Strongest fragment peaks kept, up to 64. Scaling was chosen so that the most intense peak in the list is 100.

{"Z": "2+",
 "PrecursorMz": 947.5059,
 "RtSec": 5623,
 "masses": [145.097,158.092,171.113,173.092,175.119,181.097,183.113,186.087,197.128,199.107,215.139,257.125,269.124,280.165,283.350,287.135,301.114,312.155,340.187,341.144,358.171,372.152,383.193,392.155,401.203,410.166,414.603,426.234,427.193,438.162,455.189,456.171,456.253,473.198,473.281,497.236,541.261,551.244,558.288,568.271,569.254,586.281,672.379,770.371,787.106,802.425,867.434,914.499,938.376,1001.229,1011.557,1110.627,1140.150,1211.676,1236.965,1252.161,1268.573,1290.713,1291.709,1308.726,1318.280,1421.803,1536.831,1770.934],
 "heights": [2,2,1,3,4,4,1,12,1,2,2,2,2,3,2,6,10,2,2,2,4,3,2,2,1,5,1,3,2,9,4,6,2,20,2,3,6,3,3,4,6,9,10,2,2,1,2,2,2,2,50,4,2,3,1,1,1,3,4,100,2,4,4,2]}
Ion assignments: 175.119 -> y1, 473.281 -> y4, 672.379 -> y7, 914.499 -> y9, 1011.557 -> y10, 1110.627 -> y11, 1211.676 -> y12, 1308.726 -> y13, 1421.803 -> y14, 1536.831 -> y15, 173.092 -> b2, 287.135 -> b3, 358.171 -> b4, 473.198 -> b5, 586.281 -> b6, 158.092 -> y1-NH3, 456.253 -> y4-NH3, 1290.713 -> y13-H2O, 1291.709 -> y13-NH3, 269.124 -> b3-H2O, 341.144 -> b4-NH3, 455.189 -> b5-H2O, 456.171 -> b5-NH3, 568.271 -> b6-H2O, 569.254 -> b6-NH3, 145.097 -> a2, 558.288 -> a6, 171.113 -> internal-AV, 181.097 -> internal-PT-H2O, 186.087 -> internal-AN, 197.128 -> internal-VP, 199.107 -> internal-PT, 257.125 -> internal-ANA, 301.114 -> internal-NAD, 340.187 -> internal-PLE, 372.152 -> internal-ANAD
Best candidate: TANADIPTVPLEGAAQAVR
P(correct): 0.99
Formula: C81H136N24O28
Calculated mass: 1892.9956 Da
From protein: MICOS complex subunit MIC60 (immt, A0A8C4DWH4)
Taxon: Dicentrarchus labrax
Observed mass: 1892.997 Da
Residues whose order the peaks leave open: T1-A2, L11-E12, G13-A15, Q16-V18

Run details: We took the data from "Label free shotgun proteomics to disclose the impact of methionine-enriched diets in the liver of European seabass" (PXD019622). Species sampled: Dicentrarchus labrax. Recorded for this sample: material: liver; time: 85 days of feeding. The peptides result from digestion with trypsin. The peptides were measured on Q Exactive.